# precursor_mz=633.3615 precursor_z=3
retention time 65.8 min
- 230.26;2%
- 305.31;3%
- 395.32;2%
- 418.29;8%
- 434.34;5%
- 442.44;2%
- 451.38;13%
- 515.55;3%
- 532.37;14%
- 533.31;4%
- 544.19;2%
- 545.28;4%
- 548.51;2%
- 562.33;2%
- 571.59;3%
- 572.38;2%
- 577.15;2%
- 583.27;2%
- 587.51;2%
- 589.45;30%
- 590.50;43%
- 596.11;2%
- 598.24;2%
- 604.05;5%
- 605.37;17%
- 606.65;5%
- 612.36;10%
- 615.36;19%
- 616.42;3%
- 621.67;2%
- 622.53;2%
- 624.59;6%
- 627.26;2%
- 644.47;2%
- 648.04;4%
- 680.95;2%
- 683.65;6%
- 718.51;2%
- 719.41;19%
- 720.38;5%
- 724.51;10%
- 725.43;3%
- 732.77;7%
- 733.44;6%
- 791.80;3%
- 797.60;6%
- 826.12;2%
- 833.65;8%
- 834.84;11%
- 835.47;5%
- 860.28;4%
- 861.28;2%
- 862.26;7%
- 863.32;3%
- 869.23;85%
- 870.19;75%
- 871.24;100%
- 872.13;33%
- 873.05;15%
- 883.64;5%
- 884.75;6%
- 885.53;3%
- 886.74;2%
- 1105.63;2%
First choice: (+304.21)-EVADC(+45.99)FK(+304.21)K(+304.21) (confidence 90%)
Mods: a TMTpro tag on the N-terminus, methylthio (MMTS) blocking on C5, a TMTpro tag on K7 and a TMTpro tag on K8; Molecular formula: C66[13C]21H143N13[15N]6O22S2; Mass error: +0.2 ppm; Intensity explained: 16%; Bond coverage: 5 of 7; Protein's organism: Homo sapiens; Stretches of unproven order: E1-V2, C5-F6
Assignments: 442.44: y2(2+), 451.38: y1, 590.50: y4(2+), 648.04: y5(2+), 683.65: y6(2+), 719.41: b4, 720.38: b4 isotope, 724.51: b7(2+), 883.64: y2

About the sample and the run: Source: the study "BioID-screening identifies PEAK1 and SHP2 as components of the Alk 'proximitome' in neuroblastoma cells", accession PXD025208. Sample organism: Homo sapiens. Conditions of this sample: strain: neuroblastoma cell line expressing inducible ALK-BirA*; material: cells; extract: streptavidin pull-down of biotinylated proteins. Peptides were generated by digestion with trypsin. The fragmentation method was CID, and the measurements were made on Orbitrap Fusion Lumos. Fragment m/z values are accurate only to about 0.5.